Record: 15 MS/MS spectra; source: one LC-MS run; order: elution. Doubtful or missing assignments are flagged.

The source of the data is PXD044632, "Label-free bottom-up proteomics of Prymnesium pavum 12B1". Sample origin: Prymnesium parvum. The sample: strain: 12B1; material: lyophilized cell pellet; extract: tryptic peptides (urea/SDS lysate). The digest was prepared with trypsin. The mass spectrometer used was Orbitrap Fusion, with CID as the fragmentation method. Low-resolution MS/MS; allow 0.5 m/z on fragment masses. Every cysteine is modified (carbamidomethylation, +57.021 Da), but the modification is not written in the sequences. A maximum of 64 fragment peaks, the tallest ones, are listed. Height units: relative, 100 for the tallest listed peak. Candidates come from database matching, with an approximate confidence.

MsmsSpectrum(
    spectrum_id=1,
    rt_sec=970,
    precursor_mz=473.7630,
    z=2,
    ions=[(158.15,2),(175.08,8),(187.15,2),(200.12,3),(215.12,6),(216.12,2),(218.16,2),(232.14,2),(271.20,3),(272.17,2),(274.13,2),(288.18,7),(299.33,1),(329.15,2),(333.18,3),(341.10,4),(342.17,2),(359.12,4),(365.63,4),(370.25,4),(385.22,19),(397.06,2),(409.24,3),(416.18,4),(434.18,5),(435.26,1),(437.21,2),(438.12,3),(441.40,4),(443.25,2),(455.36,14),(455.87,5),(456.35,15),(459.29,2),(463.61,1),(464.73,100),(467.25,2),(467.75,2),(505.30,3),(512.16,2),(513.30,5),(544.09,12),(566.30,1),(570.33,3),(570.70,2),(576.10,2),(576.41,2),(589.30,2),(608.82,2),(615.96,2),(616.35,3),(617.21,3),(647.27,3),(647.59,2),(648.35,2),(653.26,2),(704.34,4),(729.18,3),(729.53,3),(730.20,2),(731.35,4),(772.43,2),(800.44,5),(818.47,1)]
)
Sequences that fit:
#1 AGAVAAATTGR selected as M+1 (90%)
Intensity explained: 48%; Precursor neutral mass: 945.511 Da (M+1 peak); Order taken from the database: A1-G2, T9-G10
Fragment annotation:
- y(1)-NH3, 158.15
- y(1), 175.08
- b(3), 200.12
- y(2)-NH3, 215.12
- a(4), 271.20
- y(3), 333.18
- b(5), 370.25
- y(9)++, 409.24
- y(4)-H2O, 416.18
- y(4), 434.18
- y(4) isotope, 435.26
- precursor-H2O++, 464.73
- y(5), 505.30
- y(6), 576.41
- y(7), 647.27
- y(9)-NH3, 800.44

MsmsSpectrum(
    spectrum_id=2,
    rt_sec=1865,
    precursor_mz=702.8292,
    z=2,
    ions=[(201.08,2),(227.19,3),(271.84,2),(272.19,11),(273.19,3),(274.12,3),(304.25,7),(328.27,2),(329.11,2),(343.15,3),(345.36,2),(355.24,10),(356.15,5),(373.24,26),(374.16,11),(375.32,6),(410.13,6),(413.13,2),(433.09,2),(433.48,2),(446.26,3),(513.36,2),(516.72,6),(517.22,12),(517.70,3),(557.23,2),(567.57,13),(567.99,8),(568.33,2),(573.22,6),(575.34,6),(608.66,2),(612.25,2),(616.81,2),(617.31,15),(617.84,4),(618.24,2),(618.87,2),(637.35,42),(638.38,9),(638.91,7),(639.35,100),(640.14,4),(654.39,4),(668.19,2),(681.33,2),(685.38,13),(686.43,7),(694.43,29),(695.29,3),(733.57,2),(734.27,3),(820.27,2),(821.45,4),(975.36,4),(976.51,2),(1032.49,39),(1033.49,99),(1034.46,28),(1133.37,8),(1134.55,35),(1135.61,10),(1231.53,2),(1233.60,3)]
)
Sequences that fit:
#1 TAVTPDSSAEAAER (99%)
Intensity explained: 20%; Precursor neutral mass: 1403.644 Da; Order taken from the database: T1-A2, P5-A9, E13-R14
Fragment annotation:
- b(3), 272.19
- y(2), 304.25
- a(4), 345.36
- b(4)-H2O, 355.24
- b(4), 373.24
- y(4), 446.26
- y(10)++, 517.22
- y(11)++, 567.57
- y(5), 575.34
- y(12)++, 616.81
- b(7)-H2O, 654.39
- y(10), 1032.49

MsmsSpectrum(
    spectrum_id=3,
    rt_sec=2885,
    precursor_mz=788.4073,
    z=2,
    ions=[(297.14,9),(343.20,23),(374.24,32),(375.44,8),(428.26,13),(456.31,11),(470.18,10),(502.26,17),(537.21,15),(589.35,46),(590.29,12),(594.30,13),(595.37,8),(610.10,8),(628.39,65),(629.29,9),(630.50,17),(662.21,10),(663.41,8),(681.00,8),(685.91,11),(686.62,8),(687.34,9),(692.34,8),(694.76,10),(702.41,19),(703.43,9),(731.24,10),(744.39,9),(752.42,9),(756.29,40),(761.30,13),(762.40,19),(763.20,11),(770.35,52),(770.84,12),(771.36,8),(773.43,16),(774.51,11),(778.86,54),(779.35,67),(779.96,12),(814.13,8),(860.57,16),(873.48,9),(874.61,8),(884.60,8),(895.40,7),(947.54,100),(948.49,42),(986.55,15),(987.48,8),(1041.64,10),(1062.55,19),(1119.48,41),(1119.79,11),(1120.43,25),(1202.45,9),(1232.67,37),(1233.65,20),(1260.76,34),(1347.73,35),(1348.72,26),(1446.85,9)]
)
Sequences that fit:
#1 KVDLGDSSALSQAQR selected as M+1 (99%)
Intensity explained: 58%; Precursor neutral mass: 1574.800 Da (M+1 peak); Order taken from the database: A13-R15
Fragment annotation:
- b(3), 343.20
- y(3), 374.24
- y(3) isotope, 375.44
- a(4) or b(9)-H2O++, 428.26
- b(4), 456.31
- y(4), 502.26
- y(5), 589.35
- y(5) isotope, 590.29
- b(6), 628.39
- b(6) isotope, 629.29
- y(6), 702.41
- y(6) isotope, 703.43
- y(7), 773.43
- precursor-H2O++, 779.35
- y(8), 860.57
- b(9), 873.48
- y(9), 947.54
- y(9) isotope, 948.49
- b(10), 986.55
- b(10) isotope, 987.48
- y(10), 1062.55
- y(11), 1119.48
- y(12), 1232.67
- y(12) isotope, 1233.65
- y(13), 1347.73
- y(13) isotope, 1348.72
- y(14), 1446.85

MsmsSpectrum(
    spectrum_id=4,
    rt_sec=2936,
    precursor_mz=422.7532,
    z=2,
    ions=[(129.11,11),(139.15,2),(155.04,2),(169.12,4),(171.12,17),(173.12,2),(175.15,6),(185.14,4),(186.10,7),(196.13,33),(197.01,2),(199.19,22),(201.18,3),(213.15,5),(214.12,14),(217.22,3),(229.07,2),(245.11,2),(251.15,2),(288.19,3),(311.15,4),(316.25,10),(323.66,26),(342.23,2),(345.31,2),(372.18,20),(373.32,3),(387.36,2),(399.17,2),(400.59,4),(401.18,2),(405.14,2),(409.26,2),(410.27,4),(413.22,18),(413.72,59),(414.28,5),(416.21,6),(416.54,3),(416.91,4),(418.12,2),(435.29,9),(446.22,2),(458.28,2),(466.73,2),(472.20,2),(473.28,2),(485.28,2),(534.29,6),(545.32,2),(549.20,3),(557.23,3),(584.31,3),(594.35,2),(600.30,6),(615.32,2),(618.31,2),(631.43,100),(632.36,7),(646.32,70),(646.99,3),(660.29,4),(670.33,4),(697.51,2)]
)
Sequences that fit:
#1 (fo)-GKPVFIR (80%)
Precursor neutral mass: 843.492 Da
Fragment annotation:
- y(1), 175.15
- a(2), 186.10
- b(2)-H2O, 196.13
- b(2), 214.12
- y(2), 288.19
- b(3), 311.15
- y(5)++, 316.25
- b(4), 410.27
- precursor-H2O++, 413.72
- y(3), 435.29
- y(4), 534.29
- b(5), 557.23
- y(5), 631.43
- y(5) isotope, 632.36
- b(6), 670.33

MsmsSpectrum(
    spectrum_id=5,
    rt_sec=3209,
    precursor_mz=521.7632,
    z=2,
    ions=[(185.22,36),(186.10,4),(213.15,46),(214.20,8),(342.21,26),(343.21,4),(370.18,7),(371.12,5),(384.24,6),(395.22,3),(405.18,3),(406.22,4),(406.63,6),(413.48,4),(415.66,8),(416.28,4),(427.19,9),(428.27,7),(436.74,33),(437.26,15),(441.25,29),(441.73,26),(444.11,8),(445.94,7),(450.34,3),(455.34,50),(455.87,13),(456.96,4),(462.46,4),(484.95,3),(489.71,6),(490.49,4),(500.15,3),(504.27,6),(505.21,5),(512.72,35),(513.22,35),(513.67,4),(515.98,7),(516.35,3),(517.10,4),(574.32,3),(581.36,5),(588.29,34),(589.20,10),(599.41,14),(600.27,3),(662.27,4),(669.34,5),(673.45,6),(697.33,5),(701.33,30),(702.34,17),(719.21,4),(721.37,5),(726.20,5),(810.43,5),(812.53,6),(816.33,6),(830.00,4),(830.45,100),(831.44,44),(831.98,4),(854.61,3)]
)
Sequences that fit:
#1 LVELAM(ox)HVD (99%)
Intensity explained: 57%; Precursor neutral mass: 1041.512 Da; Order taken from the database: L1-V2, A5-M6, V8-D9
Fragment annotation:
- a(2), 185.22
- b(2), 213.15
- b(3), 342.21
- y(3), 370.18
- y(7)++, 415.66
- b(4)-H2O, 437.26
- b(4), 455.34
- precursor-H2O++, 512.72
- y(5), 588.29
- y(5) isotope, 589.20
- b(6), 673.45
- y(6), 701.33
- y(6) isotope, 702.34
- b(7), 810.43
- y(7), 830.45
- y(7) isotope, 831.44

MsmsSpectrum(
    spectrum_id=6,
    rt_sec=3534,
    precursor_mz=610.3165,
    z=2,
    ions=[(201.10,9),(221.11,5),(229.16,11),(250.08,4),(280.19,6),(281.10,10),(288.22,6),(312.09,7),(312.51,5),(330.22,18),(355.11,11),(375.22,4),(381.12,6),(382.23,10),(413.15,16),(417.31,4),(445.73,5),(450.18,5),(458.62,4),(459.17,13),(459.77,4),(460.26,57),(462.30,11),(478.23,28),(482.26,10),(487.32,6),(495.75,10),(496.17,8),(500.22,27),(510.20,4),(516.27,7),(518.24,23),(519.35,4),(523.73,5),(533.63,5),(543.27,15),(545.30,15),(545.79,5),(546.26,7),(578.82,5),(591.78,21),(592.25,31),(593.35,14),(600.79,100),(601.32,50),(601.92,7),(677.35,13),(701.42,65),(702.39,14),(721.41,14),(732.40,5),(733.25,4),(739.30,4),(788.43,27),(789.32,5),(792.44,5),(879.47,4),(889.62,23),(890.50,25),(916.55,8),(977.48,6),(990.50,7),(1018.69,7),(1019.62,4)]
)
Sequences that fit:
#1 DLTTSPAASLSR selected as M+1 (99%)
Intensity explained: 45%; Precursor neutral mass: 1218.618 Da (M+1 peak); Order taken from the database: D1-L2, P6-A8, L10-R12
Fragment annotation:
- a(2), 201.10
- b(2), 229.16
- b(3)-H2O, 312.09
- b(3), 330.22
- y(3), 375.22
- b(4)-H2O, 413.15
- y(4), 462.30
- y(10)++, 495.75
- b(5)-H2O, 500.22
- y(5)-NH3, 516.27
- b(5), 518.24
- b(5) isotope, 519.35
- precursor-H2O++, 600.79
- y(7), 701.42
- y(7) isotope, 702.39
- b(8)-H2O, 739.30
- y(8), 788.43
- y(8) isotope, 789.32
- y(9), 889.62
- y(10), 990.50

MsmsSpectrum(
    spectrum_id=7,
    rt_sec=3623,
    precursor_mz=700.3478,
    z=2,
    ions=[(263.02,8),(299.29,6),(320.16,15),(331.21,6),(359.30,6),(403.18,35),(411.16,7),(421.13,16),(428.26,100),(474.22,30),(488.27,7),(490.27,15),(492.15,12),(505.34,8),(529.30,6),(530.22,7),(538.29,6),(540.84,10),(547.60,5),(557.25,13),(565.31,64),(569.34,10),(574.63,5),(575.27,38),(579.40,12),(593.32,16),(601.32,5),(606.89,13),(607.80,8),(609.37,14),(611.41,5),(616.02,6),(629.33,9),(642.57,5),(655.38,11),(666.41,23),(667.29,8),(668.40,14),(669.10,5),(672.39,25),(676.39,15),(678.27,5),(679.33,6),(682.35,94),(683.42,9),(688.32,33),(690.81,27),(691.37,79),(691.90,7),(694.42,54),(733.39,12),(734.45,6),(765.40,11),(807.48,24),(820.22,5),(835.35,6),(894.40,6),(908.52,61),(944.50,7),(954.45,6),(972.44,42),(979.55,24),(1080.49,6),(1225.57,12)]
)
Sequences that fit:
#1 (fo)-AYGTATIEHPGVR (90%)
Intensity explained: 64%; Precursor neutral mass: 1398.681 Da; Order taken from the database: A1-Y2, G11-V12
Fragment annotation:
- b(2), 263.02
- b(3), 320.16
- y(3), 331.21
- b(4)-H2O, 403.18
- b(4), 421.13
- y(4), 428.26
- b(5)-H2O, 474.22
- y(9)++, 490.27
- b(5), 492.15
- y(10)++, 540.84
- y(5), 565.31
- y(11)++, 569.34
- b(6)-H2O, 575.27
- b(6), 593.32
- y(6)-H2O, 676.39
- a(7), 678.27
- b(7)-H2O, 688.32
- precursor-H2O++, 691.37
- y(6), 694.42
- y(7), 807.48
- b(8), 835.35
- y(8), 908.52
- a(9), 944.50
- b(9)-H2O, 954.45
- b(9), 972.44
- y(9), 979.55
- y(10), 1080.49
- b(12), 1225.57

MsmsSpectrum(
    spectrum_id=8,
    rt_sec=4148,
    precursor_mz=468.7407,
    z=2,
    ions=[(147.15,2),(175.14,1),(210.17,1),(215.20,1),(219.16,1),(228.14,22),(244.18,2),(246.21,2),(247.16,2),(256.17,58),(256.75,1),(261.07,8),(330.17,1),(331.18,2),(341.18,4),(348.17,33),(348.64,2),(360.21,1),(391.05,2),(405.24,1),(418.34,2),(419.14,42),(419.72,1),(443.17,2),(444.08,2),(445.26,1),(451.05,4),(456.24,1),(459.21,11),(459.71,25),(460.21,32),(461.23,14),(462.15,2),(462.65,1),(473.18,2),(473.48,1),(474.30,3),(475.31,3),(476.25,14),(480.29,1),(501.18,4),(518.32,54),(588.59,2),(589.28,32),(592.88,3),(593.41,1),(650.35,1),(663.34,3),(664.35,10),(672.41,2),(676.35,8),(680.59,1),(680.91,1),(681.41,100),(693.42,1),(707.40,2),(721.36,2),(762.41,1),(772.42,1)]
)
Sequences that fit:
#1 (fo)-GGIYGLSNK (90%)
Intensity explained: 82%; Precursor neutral mass: 935.467 Da; Order taken from the database: G1-I3, N8-K9
Fragment annotation:
- a(3), 228.14
- b(3), 256.17
- y(2), 261.07
- y(3)-NH3, 331.18
- y(6)++, 341.18
- y(3), 348.17
- b(4), 419.14
- precursor-H2O++, 460.21
- y(4), 461.23
- y(4) isotope, 462.15
- b(5), 476.25
- y(5)-NH3, 501.18
- y(5), 518.32
- b(6), 589.28
- y(6)-H2O, 663.34
- y(6)-NH3, 664.35
- b(7), 676.35
- y(6), 681.41

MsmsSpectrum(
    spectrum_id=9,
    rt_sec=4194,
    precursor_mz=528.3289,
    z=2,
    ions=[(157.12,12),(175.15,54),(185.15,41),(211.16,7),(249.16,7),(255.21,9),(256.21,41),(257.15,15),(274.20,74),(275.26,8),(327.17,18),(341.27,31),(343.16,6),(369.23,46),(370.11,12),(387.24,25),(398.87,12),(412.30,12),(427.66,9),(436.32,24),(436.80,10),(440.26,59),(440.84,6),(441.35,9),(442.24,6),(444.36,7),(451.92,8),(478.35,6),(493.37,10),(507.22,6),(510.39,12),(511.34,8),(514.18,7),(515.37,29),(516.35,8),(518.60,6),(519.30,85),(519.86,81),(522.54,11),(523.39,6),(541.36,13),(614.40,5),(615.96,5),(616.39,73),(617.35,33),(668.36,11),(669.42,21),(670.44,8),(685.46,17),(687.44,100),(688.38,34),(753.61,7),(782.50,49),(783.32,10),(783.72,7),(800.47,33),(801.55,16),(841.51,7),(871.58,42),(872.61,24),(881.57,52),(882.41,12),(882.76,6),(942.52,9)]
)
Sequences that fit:
#1 IAALATQLVR (99%)
Intensity explained: 75%; Precursor neutral mass: 1054.643 Da; Order taken from the database: none
Fragment annotation:
- a(2) or y(1)-H2O, 157.12
- y(1), 175.15
- b(2), 185.15
- b(3), 256.21
- y(2), 274.20
- a(4), 341.27
- b(4), 369.23
- b(4) isotope, 370.11
- y(3), 387.24
- a(5), 412.30
- y(8)++, 436.32
- b(5), 440.26
- y(4), 515.37
- y(4) isotope, 516.35
- precursor-H2O++, 519.30
- b(6), 541.36
- y(5), 616.39
- y(5) isotope, 617.35
- b(7), 669.42
- y(6), 687.44
- y(6) isotope, 688.38
- b(8), 782.50
- b(8) isotope, 783.32
- y(7), 800.47
- y(7) isotope, 801.55
- y(8), 871.58
- y(8) isotope, 872.61
- b(9), 881.57
- b(9) isotope, 882.41
- y(9), 942.52

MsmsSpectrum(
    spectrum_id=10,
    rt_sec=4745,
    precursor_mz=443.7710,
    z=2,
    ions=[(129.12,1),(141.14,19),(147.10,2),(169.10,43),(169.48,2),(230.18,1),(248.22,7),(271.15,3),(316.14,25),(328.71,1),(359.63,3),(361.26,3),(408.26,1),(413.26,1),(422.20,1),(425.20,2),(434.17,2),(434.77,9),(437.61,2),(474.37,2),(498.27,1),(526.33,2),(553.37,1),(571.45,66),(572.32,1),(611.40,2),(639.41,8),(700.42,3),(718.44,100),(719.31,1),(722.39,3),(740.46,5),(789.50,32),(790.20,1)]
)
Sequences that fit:
#1 PAFPLLTK (99%)
Intensity explained: 93%; Precursor neutral mass: 885.527 Da; Order taken from the database: none
Fragment annotation:
- a(2), 141.14
- y(1), 147.10
- b(2), 169.10
- y(2), 248.22
- b(3), 316.14
- y(6)++, 359.63
- y(3), 361.26
- b(4), 413.26
- precursor-H2O++, 434.77
- b(5), 526.33
- y(5), 571.45
- y(5) isotope, 572.32
- b(6), 639.41
- y(6)-H2O, 700.42
- y(6), 718.44
- y(6) isotope, 719.31
- b(7)-H2O, 722.39
- b(7), 740.46
- y(7), 789.50

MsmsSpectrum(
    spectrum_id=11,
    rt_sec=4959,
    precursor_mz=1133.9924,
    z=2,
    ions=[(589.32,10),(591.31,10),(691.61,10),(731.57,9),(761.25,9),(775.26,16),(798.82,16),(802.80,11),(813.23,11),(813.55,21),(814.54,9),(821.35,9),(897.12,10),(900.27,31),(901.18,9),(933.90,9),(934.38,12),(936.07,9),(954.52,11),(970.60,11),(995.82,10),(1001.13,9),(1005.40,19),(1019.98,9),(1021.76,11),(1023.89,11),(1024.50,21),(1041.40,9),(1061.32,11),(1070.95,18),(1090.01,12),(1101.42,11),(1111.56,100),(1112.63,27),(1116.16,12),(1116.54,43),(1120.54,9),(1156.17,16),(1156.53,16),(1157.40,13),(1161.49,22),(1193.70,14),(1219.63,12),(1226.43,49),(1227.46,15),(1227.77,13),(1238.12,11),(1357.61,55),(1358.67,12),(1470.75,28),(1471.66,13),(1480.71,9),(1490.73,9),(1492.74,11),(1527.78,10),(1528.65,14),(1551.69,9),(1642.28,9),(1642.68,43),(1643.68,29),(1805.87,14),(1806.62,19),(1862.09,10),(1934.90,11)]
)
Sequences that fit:
#1 TTTSAYN(deam)GLMDPNSPYGYGTR (85%)
Intensity explained: 51%; Precursor neutral mass: 2265.970 Da; Order taken from the database: T1-A5, P12-N13, Y16-Y18, G19-R21
Fragment annotation:
- y(7), 813.55
- y(7) isotope, 814.54
- y(8), 900.27
- y(8) isotope, 901.18
- b(10)-NH3, 1024.50
- b(10), 1041.40
- y(10), 1111.56
- y(10) isotope, 1112.63
- b(11), 1156.53
- b(11) isotope, 1157.40
- y(11), 1226.43
- y(11) isotope, 1227.46
- y(12), 1357.61
- y(12) isotope, 1358.67
- y(13), 1470.75
- y(13) isotope, 1471.66
- y(14), 1527.78
- b(15), 1551.69
- y(15), 1642.68
- y(15) isotope, 1643.68
- y(16), 1805.87
- b(18), 1934.90

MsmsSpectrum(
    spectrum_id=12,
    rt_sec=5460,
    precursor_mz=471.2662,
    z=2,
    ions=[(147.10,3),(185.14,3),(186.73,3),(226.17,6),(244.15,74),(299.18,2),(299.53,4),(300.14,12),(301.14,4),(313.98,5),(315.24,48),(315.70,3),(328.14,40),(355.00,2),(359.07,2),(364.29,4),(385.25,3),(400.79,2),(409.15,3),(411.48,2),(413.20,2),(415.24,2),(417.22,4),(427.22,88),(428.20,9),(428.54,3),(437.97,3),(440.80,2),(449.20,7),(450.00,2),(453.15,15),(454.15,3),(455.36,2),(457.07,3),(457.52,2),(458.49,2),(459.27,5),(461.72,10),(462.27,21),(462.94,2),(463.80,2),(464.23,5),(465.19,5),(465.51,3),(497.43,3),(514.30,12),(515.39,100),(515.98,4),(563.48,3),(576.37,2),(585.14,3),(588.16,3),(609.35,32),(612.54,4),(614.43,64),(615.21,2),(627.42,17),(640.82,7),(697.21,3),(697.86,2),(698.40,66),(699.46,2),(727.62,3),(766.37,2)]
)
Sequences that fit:
#1 (fo)-ADLVSLAPK (90%)
Intensity explained: 79%; Precursor neutral mass: 940.518 Da; Order taken from the database: A1-L3
Fragment annotation:
- y(1), 147.10
- y(2)-H2O, 226.17
- y(2), 244.15
- a(3), 300.14
- y(3), 315.24
- b(3), 328.14
- b(4)-H2O, 409.15
- b(4), 427.22
- b(4) isotope, 428.20
- precursor-H2O++, 462.27
- y(5)-H2O, 497.43
- b(5), 514.30
- y(5), 515.39
- b(6)-H2O, 609.35
- y(6), 614.43
- b(6), 627.42
- b(7), 698.40
- b(7) isotope, 699.46

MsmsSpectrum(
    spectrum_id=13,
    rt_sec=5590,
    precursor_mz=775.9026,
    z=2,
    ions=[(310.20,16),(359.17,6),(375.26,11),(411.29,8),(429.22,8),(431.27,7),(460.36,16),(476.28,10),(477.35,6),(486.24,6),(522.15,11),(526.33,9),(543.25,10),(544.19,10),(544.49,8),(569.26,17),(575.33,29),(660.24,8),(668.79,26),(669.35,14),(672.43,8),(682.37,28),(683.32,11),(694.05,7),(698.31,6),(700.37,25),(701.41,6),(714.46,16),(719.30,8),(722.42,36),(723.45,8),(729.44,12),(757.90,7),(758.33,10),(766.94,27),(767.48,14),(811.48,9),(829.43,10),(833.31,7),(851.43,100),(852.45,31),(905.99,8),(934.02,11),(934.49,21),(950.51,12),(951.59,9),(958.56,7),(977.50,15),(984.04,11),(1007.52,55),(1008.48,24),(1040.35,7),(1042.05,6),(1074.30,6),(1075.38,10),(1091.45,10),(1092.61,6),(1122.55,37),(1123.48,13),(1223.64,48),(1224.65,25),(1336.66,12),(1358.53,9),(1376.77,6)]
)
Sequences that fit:
#1 ITITDGVEFDTIAR (99%)
Intensity explained: 70%; Precursor neutral mass: 1549.791 Da; Order taken from the database: I12-A13
Fragment annotation:
- b(3)-H2O, 310.20
- y(3), 359.17
- b(4)-H2O, 411.29
- b(4), 429.22
- y(4), 460.36
- b(5)-H2O, 526.33
- y(5), 575.33
- y(12)++, 668.79
- a(7), 672.43
- b(7)-H2O, 682.37
- b(7)-H2O isotope, 683.32
- b(7), 700.37
- b(7) isotope, 701.41
- y(13)++, 719.30
- y(6), 722.42
- y(6) isotope, 723.45
- precursor-H2O++, 766.94
- b(8)-H2O, 811.48
- b(8), 829.43
- y(7)-H2O, 833.31
- y(7), 851.43
- y(7) isotope, 852.45
- y(8), 950.51
- y(8) isotope, 951.59
- b(9)-H2O, 958.56
- y(9), 1007.52
- y(9) isotope, 1008.48
- b(10), 1091.45
- b(10) isotope, 1092.61
- y(10), 1122.55
- y(10) isotope, 1123.48
- y(11), 1223.64
- y(11) isotope, 1224.65
- y(12), 1336.66
- b(13), 1376.77

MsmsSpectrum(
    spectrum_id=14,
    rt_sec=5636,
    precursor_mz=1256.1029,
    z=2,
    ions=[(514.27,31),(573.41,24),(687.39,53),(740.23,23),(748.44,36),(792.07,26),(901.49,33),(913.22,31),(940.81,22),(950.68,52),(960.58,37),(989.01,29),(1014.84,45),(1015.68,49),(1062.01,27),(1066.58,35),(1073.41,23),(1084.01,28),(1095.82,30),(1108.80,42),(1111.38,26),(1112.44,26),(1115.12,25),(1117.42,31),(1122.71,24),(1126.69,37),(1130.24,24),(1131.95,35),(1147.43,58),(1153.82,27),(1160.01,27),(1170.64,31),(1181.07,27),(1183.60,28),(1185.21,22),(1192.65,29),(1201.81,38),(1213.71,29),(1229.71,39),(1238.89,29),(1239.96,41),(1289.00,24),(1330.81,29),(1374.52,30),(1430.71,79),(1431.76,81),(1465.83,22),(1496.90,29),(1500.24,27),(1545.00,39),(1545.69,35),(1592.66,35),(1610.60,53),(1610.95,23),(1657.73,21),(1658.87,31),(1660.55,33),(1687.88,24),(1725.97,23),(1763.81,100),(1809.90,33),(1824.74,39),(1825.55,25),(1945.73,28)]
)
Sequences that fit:
#1 EIDYAGVGYLGGSSQIDVNNANVR (90%)
Intensity explained: 30%; Precursor neutral mass: 2510.191 Da; Order taken from the database: E1-A5, G6-V7, G8-L10, G11-S13, S14-Q15, N20-R24
Fragment annotation:
- y(5), 573.41
- y(6), 687.39
- b(7), 748.44
- y(8), 901.49
- y(19)++, 960.58
- y(9), 1014.84
- y(11), 1229.71
- y(14), 1430.71
- y(14) isotope, 1431.76
- b(16), 1610.60
- b(17), 1725.97
- y(17), 1763.81
- b(18), 1824.74
- b(18) isotope, 1825.55

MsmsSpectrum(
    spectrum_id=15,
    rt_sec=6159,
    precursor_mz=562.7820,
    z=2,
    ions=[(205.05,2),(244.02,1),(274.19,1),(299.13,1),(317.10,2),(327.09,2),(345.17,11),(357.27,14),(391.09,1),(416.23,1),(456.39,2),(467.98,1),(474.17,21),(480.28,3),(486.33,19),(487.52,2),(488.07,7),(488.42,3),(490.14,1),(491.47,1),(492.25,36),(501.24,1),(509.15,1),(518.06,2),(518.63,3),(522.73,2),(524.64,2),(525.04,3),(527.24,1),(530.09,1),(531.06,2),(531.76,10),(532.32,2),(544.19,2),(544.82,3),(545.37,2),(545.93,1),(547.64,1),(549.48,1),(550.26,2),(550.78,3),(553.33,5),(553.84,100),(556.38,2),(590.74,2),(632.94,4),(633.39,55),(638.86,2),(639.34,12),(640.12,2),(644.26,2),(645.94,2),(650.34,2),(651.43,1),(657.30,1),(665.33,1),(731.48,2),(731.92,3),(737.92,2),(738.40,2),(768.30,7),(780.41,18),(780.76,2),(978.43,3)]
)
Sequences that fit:
#1 (fo)-TNTFFEPLK (90%)
Intensity explained: 73%; Precursor neutral mass: 1123.549 Da; Order taken from the database: T1-T3, P7-L8
Fragment annotation:
- b(3), 345.17
- y(3), 357.27
- b(4)-H2O, 474.17
- y(4), 486.33
- y(4) isotope, 487.52
- b(4), 492.25
- precursor-H2O++, 553.84
- y(5), 633.39
- b(5), 639.34
- b(6), 768.30
- y(6), 780.41
- b(8), 978.43